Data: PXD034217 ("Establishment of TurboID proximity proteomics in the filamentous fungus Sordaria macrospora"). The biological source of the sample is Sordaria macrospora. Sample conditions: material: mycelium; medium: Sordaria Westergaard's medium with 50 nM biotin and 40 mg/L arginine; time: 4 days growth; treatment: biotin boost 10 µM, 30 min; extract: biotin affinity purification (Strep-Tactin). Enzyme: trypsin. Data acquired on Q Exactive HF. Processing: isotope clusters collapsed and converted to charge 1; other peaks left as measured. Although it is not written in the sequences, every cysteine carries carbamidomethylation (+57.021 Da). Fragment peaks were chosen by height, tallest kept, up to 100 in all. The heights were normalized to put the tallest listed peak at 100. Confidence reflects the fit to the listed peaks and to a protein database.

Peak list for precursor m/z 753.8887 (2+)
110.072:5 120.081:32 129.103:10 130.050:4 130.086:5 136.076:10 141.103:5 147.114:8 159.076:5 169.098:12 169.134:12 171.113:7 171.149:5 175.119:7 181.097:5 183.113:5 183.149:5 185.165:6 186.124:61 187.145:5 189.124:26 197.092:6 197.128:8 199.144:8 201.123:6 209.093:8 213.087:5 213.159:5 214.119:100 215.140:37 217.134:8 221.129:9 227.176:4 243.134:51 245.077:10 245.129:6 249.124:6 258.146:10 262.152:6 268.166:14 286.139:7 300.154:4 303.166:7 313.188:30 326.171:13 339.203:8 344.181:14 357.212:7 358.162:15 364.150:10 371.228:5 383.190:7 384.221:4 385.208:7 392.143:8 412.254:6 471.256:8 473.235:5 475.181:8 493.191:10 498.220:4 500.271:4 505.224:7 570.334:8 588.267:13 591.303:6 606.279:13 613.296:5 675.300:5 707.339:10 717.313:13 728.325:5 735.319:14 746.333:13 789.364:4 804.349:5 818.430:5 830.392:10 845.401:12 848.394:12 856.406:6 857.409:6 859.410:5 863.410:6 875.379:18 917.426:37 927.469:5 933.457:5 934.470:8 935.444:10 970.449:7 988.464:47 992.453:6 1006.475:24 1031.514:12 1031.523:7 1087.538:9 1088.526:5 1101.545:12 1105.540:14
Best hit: LETFDELSAVVNVA (near certain, 99%)
Modified residues: none | Elemental formula: C67H107N15O24 | Calculated monoisotopic mass: 1505.7613 Da | Precursor error: +1.0 ppm | Bonds covered: 10 of 13 | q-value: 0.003 | From protein: Biotin carboxylase (SMACR_09567, A0A8S8ZG96) | Measured neutral mass: 1505.763 Da | Cleavage: one end was not made by the enzyme | Order not shown by the fragments: L1-E2, F4-D5, V13-A14
Peak labels: 243.134 [b2]; 988.464 [b9-H2O]; 215.140 [a2]; 917.426 [b8-H2O]; 120.081 [imm. F]; 313.188 [VVN internal]; 189.124 [y2]; 1006.475 [b9]; 358.162 [DEL internal]; 735.319 [b6]; 344.181 [b3]; 1105.540 [b10]; 717.313 [b6-H2O]; 588.267 [b5-H2O]; 606.279 [b5]; 326.171 [b3-H2O]; 848.394 [b7]; 830.392 [b7-H2O]; 493.191 [ETFD internal]; 364.150 [TFD internal]; 935.444 [b8]; 258.146 [SAV internal]; 1087.538 [b10-H2O]; 392.143 [FDE internal]; 171.113 [y2-H2O]; 303.166 [y3]; 286.139 [y3-NH3]; 385.208 [y4-NH3]; 357.212 [SAVV internal]; 412.254 [VVNV internal]; 473.235 [b4-H2O]; 371.228 [LSAV internal]; 384.221 [y4-H2O]